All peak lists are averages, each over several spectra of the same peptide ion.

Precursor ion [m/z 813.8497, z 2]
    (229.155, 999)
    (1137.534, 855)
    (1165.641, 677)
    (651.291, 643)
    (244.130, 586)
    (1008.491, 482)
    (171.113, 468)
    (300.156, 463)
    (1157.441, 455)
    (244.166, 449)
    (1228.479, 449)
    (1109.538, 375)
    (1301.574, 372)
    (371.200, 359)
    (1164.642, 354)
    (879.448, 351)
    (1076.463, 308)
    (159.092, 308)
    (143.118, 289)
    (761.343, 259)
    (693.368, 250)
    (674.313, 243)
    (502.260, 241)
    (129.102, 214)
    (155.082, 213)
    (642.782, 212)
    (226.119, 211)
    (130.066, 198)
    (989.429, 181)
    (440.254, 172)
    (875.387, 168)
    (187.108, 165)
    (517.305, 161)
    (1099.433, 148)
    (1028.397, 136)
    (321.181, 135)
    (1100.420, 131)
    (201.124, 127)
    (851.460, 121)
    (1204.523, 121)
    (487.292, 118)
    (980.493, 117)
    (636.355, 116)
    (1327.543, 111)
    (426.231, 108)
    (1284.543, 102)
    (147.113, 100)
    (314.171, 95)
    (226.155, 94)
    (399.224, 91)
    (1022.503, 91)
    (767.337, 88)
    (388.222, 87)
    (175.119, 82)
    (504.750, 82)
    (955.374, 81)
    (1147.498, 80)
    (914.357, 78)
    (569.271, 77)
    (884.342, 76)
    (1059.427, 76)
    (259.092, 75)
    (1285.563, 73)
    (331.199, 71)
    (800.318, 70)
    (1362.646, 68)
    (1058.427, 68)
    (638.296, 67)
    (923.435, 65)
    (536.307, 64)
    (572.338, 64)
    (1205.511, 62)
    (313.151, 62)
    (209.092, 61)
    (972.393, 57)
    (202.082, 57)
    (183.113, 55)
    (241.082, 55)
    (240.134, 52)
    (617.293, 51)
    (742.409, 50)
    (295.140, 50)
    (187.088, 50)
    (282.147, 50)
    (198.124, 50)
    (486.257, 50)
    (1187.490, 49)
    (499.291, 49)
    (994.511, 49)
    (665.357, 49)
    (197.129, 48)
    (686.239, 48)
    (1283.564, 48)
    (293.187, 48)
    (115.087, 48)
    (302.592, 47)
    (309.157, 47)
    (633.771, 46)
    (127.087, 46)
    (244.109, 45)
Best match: AVEVAGGEVC[Glutathione]MTR
Probability: 99%
Molecular formula: C63H107N19O25S3
Theoretical neutral mass: 1625.6848 Da
Fragment ions:
m/z 143.118: a2
m/z 171.113: b2
m/z 175.119: y1
m/z 282.147: b3-H2O
m/z 300.156: b3
m/z 399.224: b4
m/z 914.357: y5
m/z 1100.420: y7
m/z 1157.441: y8
m/z 1228.479: y9
m/z 1327.543: y10

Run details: Sample species: Escherichia coli. The experiment used HCD for fragmentation.